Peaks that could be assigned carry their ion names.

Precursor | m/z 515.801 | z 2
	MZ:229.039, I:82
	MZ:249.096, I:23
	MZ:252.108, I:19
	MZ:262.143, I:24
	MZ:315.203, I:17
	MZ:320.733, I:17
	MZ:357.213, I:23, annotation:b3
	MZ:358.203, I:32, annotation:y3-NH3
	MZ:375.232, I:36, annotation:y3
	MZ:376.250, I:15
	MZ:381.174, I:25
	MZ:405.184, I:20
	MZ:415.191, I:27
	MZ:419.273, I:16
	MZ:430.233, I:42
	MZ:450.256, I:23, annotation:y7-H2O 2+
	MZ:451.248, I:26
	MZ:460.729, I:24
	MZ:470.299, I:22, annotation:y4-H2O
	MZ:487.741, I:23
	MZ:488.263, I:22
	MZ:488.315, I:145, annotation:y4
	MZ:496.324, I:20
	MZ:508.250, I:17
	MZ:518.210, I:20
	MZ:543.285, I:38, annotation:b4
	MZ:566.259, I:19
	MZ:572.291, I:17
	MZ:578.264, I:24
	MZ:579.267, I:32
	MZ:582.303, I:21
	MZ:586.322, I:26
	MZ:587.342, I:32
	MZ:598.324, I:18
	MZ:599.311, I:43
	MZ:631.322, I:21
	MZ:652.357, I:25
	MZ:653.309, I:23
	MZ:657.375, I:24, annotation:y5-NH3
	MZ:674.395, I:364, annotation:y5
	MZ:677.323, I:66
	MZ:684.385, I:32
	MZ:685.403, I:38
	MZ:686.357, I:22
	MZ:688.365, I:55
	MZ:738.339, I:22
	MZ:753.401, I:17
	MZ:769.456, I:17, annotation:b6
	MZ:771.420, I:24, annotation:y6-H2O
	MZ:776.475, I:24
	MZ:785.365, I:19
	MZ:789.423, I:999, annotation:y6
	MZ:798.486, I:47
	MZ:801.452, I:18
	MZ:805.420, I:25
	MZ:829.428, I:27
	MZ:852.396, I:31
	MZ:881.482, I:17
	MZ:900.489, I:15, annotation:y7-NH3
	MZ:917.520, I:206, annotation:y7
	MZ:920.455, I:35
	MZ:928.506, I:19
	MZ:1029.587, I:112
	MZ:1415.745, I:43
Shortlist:
- LKDWLISR [very high, 99%]
Calculated monoisotopic mass: 1029.5971 Da | Matched intensity: 58% | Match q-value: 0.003 | Species: Mus musculus | Measured neutral mass: 1029.587 Da | Order taken from the database: S7-R8

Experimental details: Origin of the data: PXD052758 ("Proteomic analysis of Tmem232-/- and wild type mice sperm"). Species of origin: Mus musculus. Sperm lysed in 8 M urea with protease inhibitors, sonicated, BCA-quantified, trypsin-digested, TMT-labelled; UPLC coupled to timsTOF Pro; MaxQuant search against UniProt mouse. Experimental condition: material: sperm from caudal epididymis; time: 8 weeks old; multiplexed genotypes: Tmem232 knockout and wild type. Protease used: trypsin. The instrument used was timsTOF Pro. Multiply charged fragments may be listed at their singly charged m/z, since the data were charge-deconvoluted.